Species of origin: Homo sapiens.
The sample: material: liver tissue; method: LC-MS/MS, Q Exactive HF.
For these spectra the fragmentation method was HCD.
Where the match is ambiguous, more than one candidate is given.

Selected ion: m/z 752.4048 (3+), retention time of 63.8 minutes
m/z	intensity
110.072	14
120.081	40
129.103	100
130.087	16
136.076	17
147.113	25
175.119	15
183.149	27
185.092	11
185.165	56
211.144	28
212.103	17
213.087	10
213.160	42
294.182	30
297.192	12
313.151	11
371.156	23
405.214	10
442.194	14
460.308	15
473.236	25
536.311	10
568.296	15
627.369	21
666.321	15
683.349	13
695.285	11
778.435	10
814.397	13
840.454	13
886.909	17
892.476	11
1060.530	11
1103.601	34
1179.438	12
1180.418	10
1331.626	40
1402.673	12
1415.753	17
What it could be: {"KTQDPAKAPNTPDILEIEFK": "90%"}
Chemical formula: C101H163N25O33
Calculated monoisotopic mass: 2254.1845 Da
Precursor error: +3.6 ppm
Intensity explained: 45%
Cleavages seen: 7 of 19
Protein's organism: Homo sapiens
Observed mass: 2254.193 Da
Order not shown by the fragments: K1-D4, P5-A8, P9-T11, P12-I14, L15-E16, I17-E18
What each peak is: 147.113 = y1 | 294.182 = y2 | 536.311 = y4 | 778.435 = y6 | 1103.601 = y9 | 1415.753 = y12 | 473.236 = b4 | 840.454 = b8 | 129.103 = y1-18 | 130.087 = y1-17 | 405.214 = y3-18 | 568.296 = b11-17^2 | 297.192 = int PAK | 313.151 = int PNT | 442.194 = int TQDP | 120.081 = Imm-F